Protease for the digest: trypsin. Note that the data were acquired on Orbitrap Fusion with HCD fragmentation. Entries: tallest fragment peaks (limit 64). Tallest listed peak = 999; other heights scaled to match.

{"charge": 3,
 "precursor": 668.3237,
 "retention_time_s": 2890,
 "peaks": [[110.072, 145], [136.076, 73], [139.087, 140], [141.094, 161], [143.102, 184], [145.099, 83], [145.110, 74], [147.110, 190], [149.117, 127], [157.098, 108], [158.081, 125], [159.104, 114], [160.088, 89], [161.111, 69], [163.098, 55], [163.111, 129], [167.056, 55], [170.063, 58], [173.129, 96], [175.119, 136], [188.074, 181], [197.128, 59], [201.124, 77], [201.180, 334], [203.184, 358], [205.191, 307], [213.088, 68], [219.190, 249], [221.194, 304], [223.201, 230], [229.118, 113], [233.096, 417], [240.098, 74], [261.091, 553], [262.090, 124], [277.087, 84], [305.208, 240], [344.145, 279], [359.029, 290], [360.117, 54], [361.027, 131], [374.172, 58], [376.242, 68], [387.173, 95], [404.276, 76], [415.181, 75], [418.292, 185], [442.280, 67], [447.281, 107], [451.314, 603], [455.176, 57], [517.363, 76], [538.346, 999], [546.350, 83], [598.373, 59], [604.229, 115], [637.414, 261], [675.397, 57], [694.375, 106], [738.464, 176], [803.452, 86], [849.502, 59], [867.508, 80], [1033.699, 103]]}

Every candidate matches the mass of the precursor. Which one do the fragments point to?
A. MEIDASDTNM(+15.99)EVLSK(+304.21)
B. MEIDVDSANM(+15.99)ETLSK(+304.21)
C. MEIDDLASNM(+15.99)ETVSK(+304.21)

C
The b and y ion matches total 4 for A, 4 for B and 8 for C.

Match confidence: 99%
Marked peaks: 451.314 y1 | 538.346 y2 | 637.414 y3 | 738.464 y4 | 867.508 y5 | 261.091 b2 | 374.172 b3 | 604.229 b5 | 849.502 y5-H2O | 233.096 a2 | 344.145 internal-IDD | 415.181 internal-DDLA